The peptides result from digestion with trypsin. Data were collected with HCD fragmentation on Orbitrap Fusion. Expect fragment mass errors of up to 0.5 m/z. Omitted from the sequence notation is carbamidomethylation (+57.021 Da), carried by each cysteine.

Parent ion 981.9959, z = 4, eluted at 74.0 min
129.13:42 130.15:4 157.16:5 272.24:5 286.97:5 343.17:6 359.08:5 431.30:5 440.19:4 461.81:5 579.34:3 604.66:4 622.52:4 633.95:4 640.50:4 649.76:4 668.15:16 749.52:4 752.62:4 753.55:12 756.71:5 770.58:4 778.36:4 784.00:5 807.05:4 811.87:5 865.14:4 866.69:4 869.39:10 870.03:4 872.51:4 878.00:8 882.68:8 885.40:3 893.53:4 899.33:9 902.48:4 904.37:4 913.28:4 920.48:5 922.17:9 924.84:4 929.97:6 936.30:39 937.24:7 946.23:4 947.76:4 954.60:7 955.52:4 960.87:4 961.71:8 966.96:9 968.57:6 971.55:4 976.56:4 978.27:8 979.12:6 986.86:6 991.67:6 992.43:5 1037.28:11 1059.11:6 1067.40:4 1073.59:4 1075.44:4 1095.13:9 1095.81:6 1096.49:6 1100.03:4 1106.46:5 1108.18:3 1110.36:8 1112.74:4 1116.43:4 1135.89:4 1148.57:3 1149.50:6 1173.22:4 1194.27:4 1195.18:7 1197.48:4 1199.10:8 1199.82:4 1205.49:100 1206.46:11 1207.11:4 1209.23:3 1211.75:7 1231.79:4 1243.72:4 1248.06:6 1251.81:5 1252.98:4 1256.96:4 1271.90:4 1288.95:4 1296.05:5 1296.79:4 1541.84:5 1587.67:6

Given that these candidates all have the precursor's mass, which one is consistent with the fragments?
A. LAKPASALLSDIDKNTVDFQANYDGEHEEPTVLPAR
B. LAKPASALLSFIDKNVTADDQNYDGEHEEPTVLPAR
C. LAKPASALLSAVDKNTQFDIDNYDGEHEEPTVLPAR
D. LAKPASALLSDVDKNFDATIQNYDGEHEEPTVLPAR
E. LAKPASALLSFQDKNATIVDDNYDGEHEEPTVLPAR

LAKPASALLSDIDKNTVDFQANYDGEHEEPTVLPAR, option A.

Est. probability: 0.98
Fragment ions: 343.17 y3, 668.15 y12++, 753.55 y7, 869.39 b17++, 899.33 y16++, 1037.28 y18++, 1148.57 y10, 1251.81 y22++